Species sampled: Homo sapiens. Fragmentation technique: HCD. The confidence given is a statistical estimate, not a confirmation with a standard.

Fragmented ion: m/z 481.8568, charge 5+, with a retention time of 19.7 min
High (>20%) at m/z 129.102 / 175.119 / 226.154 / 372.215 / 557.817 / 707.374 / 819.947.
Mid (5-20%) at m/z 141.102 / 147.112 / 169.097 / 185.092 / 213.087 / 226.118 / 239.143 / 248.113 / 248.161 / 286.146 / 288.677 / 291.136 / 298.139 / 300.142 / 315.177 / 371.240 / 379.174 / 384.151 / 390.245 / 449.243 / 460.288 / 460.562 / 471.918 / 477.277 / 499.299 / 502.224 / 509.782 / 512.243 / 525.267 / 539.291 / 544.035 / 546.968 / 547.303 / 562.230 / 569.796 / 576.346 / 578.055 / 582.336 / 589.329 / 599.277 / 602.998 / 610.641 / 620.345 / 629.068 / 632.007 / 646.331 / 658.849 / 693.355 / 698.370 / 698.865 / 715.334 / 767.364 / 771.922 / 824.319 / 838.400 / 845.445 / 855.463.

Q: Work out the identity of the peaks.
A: y1 +R 175.119; y3 +SK 390.245; y4 +S 477.277; y4++ 239.143; y5 +V 576.346; y5++ 288.677; y8 +PGD 845.445; y10++ +LR 557.817; y10+++ 372.215; y12++ +SD 658.849; y13++ +P 707.374; y13+++ 471.918; y15++ +PK 819.947; y15+++ 546.968; y16++ +A 855.463; y17+++ +P 602.998; y18+++ +S 632.007; b2 +PD 213.087; b4 +GN 384.151; b5 +K 512.243; b6 +S 599.277; b6++ 300.142; b8 +PA 767.364; b18+++ 610.641; y13-H2O++ 698.370; y13-NH3++ 698.865; b5-NH3++ 248.113; b6-H2O++ 291.136; a2 185.092; int. PA-CO 141.102; int. PA 169.097; int. PK 226.154; int. PKPSD 525.267; y15+++ isotope 547.303

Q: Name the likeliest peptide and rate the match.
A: PDGNKSPAPKPSDLRPGDVSSKR (confidence 99%)

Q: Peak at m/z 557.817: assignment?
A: m/z 557.817 represents y10++, namely the last 10 residues (LRPGDVSSKR), charge 2+.

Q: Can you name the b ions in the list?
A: b2, b4, b5, b6, b8 and b18.

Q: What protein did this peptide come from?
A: Caldesmon (CALD1, Q05682), residues 754 to 776.

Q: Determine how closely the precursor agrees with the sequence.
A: The calculated m/z is 481.8565, so the error is +0.7 ppm.